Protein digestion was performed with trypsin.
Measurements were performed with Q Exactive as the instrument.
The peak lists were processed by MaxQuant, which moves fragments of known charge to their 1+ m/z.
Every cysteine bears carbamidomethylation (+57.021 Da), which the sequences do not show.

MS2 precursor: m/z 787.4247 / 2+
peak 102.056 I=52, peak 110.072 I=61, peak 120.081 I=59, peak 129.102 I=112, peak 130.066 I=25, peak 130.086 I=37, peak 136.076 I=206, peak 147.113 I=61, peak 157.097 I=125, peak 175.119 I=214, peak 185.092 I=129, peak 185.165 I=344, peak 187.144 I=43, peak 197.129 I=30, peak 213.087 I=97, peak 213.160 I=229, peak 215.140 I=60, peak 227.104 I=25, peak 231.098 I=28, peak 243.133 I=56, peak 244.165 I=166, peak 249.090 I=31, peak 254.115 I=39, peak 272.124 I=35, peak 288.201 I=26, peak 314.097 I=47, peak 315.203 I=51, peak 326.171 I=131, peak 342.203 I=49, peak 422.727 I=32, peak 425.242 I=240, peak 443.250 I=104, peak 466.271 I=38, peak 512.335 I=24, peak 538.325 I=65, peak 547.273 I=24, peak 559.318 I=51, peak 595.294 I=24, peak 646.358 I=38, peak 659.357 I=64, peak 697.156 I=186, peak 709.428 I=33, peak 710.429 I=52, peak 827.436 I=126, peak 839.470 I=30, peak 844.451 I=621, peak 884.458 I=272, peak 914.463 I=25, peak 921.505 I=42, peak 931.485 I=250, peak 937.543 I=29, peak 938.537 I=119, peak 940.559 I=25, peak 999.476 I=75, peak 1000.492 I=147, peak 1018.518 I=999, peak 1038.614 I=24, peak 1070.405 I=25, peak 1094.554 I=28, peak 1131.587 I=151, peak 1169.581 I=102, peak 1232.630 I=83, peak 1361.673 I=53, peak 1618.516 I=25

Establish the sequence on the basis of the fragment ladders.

The 2+ precursor at m/z 787.4247 corresponds to a neutral mass of 1572.835 Da.

y ladder (C-terminus first), start = water + proton (19.018):
y1 175.119: +156.101 = R
y2 288.201: +113.082 = L/I
y ion 559.318: +271.117 = tentatively D + R, order unknown
y ion 646.358: +87.040 = S
y ion 844.451: +198.093 = tentatively P + T, order unknown
y ion 931.485: +87.034 = S
y ion 1018.518: +87.033 = S
y ion 1131.587: +113.069 = L/I
y ion 1232.630: +101.043 = T
y ion 1361.673: +129.043 = E
Last y -> MH+ (whole peptide): 212.17 = tentatively L/I + V, order unknown

The b series is read from the N-terminus and starts from a proton (1.007):
b2 213.160: +212.153 = tentatively L/I + V, order unknown
b3 342.203: +129.043 = E
b4 443.250: +101.047 = T
b ion 827.436: +384.186 = a stretch that the mass alone does not identify

From b 827.436, y 844.451 and the neutral mass: 97.04 = P
From b 827.436, y 646.358 and the neutral mass: 101.06 = T

Combined: [212.153 Da]ETLSSPTS[271.117 Da]LR. These steps give only the mass of each gap. L = Leu or Ile.

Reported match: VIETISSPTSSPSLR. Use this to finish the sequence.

VI weighs 212.152, for the gap of 212.153.
SPS weighs 271.117, for the gap of 271.117.
The whole peptide comes to 1572.836 Da, against 1572.835 measured.

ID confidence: 99%
Annotated peaks: [(102.056, "Imm-E"), (157.097, "int SP-28"), (175.119, "y_1"), (185.092, "int SP"), (185.165, "a_2"), (187.144, "int TI-28"), (197.129, "int TI-18"), (213.087, "int ET-18"), (213.160, "b_2"), (215.140, "int TI"), (231.098, "int ET"), (243.133, "int IE"), (254.115, "int SSP-18"), (272.124, "int SSP"), (288.201, "y_2"), (342.203, "b_3"), (422.727, "y_8(2+)"), (425.242, "b_4-18"), (443.250, "b_4"), (538.325, "b_5-18"), (559.318, "y_5"), (646.358, "y_6"), (827.436, "b_8"), (844.451, "y_8"), (914.463, "y_9-17"), (931.485, "y_9"), (1000.492, "y_10-18"), (1018.518, "y_10"), (1131.587, "y_11"), (1232.630, "y_12"), (1361.673, "y_13")]